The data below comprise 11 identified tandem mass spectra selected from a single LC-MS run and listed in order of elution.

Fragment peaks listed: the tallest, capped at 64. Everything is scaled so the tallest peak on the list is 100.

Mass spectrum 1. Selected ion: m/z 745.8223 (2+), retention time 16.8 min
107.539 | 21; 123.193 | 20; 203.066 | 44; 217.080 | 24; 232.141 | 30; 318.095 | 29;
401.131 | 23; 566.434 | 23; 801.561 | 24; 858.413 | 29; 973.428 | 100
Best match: SDDTVDSDSVTHGR 90%
Modified residues: none
Molecular formula: C57H91N19O28
Backbone bonds with an ion: 5 of 13
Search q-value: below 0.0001
Ion assignments: 203.07 b2, 217.08 int DT, 232.14 y2, 318.10 b3, 401.13 b4-H2O, 858.41 y8, 973.43 y9

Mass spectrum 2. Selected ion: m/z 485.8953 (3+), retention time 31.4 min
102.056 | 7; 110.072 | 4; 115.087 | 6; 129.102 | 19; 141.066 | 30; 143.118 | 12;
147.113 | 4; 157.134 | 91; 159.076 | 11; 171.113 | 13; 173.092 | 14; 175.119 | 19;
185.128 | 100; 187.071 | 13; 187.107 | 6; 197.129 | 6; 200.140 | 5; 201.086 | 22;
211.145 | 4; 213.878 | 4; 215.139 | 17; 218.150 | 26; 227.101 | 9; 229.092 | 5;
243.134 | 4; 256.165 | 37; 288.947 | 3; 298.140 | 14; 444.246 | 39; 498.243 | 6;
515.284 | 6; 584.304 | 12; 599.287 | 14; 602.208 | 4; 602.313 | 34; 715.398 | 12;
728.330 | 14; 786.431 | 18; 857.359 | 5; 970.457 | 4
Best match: ADVAELEETGHER 90%
Modified residues: none
Molecular formula: C59H94N18O25
Backbone bonds with an ion: 6 of 12
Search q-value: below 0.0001
Ion assignments: 102.06 immonium E, 110.07 immonium H, 159.08 a2, 175.12 y1, 187.07 b2, 498.24 y4, 599.29 y5, 728.33 y6, 970.46 y8
Likely co-fragmented peptide: LAAIGTPEAK, 2+, precursor 485.78. Ions: 147.11 y1, 185.13 b2, 218.15 y2, 256.17 b3, 444.25 y4, 602.31 y6, 715.40 y7, 786.43 y8

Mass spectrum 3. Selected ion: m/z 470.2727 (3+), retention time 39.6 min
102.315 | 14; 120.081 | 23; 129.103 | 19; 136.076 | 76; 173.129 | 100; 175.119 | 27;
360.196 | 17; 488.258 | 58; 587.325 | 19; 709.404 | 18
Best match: AERLPAALVQGQR 90%
Modified residues: none
Molecular formula: C60H105N21O18
Backbone bonds with an ion: 5 of 12
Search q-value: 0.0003
Ion assignments: 175.12 y1, 360.20 y3, 488.26 y4, 587.33 y5, 709.40 b7

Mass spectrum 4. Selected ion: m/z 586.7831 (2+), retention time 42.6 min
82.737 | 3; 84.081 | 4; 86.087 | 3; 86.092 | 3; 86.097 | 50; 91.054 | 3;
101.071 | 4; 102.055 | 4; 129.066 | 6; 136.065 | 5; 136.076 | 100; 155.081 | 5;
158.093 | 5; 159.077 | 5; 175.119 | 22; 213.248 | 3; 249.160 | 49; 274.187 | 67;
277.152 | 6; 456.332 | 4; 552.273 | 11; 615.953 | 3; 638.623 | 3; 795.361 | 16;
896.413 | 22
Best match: LYTGADYDVR 99%
Modified residues: none
Molecular formula: C52H77N13O18
Backbone bonds with an ion: 5 of 9
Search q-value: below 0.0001
Ion assignments: 86.10 immonium L/I, 101.07 int GA-CO, 129.07 int GA, 136.08 immonium Y, 158.09 y1-NH3, 159.08 int TG, 175.12 y1, 249.16 a2, 274.19 y2, 277.15 b2, 552.27 y4, 795.36 y7, 896.41 y8

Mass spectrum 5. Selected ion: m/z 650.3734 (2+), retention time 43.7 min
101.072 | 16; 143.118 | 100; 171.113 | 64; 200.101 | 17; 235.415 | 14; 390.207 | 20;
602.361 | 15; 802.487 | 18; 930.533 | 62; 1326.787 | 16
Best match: AVAQGATVLVGGTR 90%
Modified residues: none
Molecular formula: C55H98N18O18
Backbone bonds with an ion: 5 of 13
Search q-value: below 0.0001
Ion assignments: 101.07 immonium Q, 143.12 a2, 171.11 b2, 200.10 int AQ, 390.21 y4, 602.36 y6, 802.49 y8, 930.53 y10

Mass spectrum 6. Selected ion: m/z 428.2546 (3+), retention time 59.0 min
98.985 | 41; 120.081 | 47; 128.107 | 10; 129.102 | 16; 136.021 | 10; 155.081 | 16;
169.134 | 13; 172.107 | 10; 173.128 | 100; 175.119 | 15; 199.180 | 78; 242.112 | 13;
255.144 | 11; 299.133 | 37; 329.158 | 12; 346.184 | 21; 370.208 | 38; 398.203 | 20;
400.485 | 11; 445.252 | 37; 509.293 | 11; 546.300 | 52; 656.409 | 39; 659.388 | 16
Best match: LIPGSGVITVNGR 90%
Modified residues: none
Molecular formula: C56H99N17O17
Backbone bonds with an ion: 5 of 12
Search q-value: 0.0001
Ion assignments: 175.12 y1, 199.18 a2, 242.11 int PGS, 299.13 int PGSG, 329.16 y3-NH3, 346.18 y3, 398.20 int PGSGV, 445.25 y4, 546.30 y5, 659.39 y6

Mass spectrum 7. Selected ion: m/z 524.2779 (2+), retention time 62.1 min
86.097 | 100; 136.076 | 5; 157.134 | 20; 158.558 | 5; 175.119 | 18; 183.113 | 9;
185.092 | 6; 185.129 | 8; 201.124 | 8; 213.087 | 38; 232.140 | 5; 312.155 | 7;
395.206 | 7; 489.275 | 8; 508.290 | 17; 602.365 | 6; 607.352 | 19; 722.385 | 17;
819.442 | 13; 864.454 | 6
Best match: LDPDVLYGR 99%
Modified residues: none
Molecular formula: C47H74N12O15
Backbone bonds with an ion: 7 of 8
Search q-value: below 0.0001
Ion assignments: 86.10 immonium L/I, 136.08 immonium Y, 175.12 y1, 185.09 int DP-CO, 201.12 a2, 213.09 int DP, 232.14 y2, 312.16 int PDV, 395.21 y3, 508.29 y4, 607.35 y5, 722.39 y6, 819.44 y7

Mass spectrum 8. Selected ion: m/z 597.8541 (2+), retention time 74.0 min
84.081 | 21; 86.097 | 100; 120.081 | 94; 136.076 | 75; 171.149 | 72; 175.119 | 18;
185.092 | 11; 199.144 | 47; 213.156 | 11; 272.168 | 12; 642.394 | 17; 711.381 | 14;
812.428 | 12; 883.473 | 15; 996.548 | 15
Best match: VVLATGPWVPR 99%
Modified residues: none
Molecular formula: C57H91N15O13
Backbone bonds with an ion: 6 of 10
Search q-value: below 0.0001
Ion assignments: 86.10 immonium L/I, 171.15 a2, 175.12 y1, 199.14 b2, 213.16 int VL, 272.17 y2, 711.38 y6, 812.43 y7, 883.47 y8, 996.55 y9

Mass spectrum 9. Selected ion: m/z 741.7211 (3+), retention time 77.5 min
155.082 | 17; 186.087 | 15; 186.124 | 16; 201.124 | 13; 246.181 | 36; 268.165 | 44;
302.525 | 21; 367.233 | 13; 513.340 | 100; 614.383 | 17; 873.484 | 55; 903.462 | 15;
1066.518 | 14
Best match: KALQEEFGYANVMQTPGLVK 90%
Modified residues: none
Molecular formula: C100H159N25O30S
Backbone bonds with an ion: 6 of 19
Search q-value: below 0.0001
Ion assignments: 155.08 int PG, 186.09 int AN, 246.18 y2, 268.17 int PGL, 367.23 int PGLV, 513.34 y5, 614.38 y6, 873.48 y8, 903.46 b8, 1066.52 b9

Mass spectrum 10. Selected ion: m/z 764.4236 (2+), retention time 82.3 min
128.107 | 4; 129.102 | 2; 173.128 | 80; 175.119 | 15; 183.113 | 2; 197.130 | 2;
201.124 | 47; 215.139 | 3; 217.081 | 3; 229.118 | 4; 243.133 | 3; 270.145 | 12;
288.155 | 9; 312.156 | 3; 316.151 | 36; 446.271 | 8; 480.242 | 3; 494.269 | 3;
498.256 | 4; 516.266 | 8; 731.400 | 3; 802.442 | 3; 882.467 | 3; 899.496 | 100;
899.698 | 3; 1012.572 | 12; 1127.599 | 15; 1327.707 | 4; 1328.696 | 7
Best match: TVSLDIPAGVETGLR 99%
Modified residues: none
Molecular formula: C66H114N18O23
Backbone bonds with an ion: 9 of 14
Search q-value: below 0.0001
From protein: Molecular chaperone DnaJ (dnaJ, A0ACD4BAN5)
Ion assignments: 173.13 a2, 175.12 y1, 183.11 b2-H2O, 201.12 b2, 229.12 int LD, 270.15 b3-H2O, 288.16 b3, 316.15 int SLD, 446.27 y4, 498.26 b5-H2O, 516.27 b5, 731.40 y7, 802.44 y8, 882.47 y9-NH3, 899.50 y9, 1012.57 y10, 1127.60 y11, 1327.71 y13

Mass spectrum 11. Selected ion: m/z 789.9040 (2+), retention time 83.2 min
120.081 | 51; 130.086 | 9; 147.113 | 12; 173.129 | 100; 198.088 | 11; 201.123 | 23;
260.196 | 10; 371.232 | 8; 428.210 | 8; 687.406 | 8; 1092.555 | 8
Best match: SIQSAFEEANIELK 90%
Modified residues: none
Molecular formula: C69H111N17O25
Backbone bonds with an ion: 5 of 13
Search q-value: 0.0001
Ion assignments: 120.08 immonium F, 130.09 y1-NH3, 147.11 y1, 173.13 a2, 201.12 b2, 260.20 y2, 371.23 y3-H2O, 428.21 int EANI, 687.41 y6, 1092.56 y9

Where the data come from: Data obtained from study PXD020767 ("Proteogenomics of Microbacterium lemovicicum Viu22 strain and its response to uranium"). Organism of origin: Microbacterium sp. LEw-1055. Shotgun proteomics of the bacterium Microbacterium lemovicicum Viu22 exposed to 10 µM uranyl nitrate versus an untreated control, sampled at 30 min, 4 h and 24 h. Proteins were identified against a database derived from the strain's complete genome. Experimental condition: strain: Viu22. Protease for the digest: trypsin. The instrument was Q Exactive HF.